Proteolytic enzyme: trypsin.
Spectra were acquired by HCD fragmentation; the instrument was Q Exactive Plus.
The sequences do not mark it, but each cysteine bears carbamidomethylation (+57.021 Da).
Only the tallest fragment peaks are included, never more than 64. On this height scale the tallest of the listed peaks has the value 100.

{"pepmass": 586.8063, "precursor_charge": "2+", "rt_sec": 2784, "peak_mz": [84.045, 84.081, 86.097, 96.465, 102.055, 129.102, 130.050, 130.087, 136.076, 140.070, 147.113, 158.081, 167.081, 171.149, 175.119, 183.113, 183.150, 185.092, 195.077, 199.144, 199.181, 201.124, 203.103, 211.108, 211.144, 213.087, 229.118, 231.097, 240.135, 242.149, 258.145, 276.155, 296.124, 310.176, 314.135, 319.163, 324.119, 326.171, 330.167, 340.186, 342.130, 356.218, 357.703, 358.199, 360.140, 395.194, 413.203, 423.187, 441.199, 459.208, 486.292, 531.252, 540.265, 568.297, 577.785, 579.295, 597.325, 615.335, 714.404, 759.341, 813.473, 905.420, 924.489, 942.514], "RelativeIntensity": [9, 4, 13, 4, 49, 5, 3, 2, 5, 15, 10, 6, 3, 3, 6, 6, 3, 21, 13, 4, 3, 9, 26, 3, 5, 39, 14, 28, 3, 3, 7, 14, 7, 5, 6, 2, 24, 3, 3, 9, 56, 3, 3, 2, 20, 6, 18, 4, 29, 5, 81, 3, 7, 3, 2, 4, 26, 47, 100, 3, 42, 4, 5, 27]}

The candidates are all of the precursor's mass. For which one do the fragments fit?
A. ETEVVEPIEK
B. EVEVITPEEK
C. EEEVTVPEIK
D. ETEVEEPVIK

Answer: A
Ion types: b and y; matched: 11 for A, 3 for B, 2 for C and 8 for D.

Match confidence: 99%
Assigned peaks: 84.045: immonium E-H2O, 84.081: immonium K-NH3, 86.097: immonium L/I, 102.055: a1, 129.102: y1-H2O, 130.087: y1-NH3, 147.113: y1, 171.149: internal VV-CO, 183.150: internal PI-CO, 199.144: internal VV, 201.124: internal EV-CO, 203.103: a2, 211.108: internal EV-H2O, 211.144: internal PI, 213.087: b2-H2O, 229.118: internal EV, 231.097: b2, 258.145: y2-H2O, 276.155: y2, 326.171: internal VEP, 330.167: internal TEV, 340.186: internal EPI, 342.130: b3-H2O, 357.703: y6++, 360.140: b3, 441.199: b4-H2O, 459.208: b4, 486.292: y4, 540.265: b5-H2O, 597.325: y5-H2O, 615.335: y5, 714.404: y6, 813.473: y7, 942.514: y8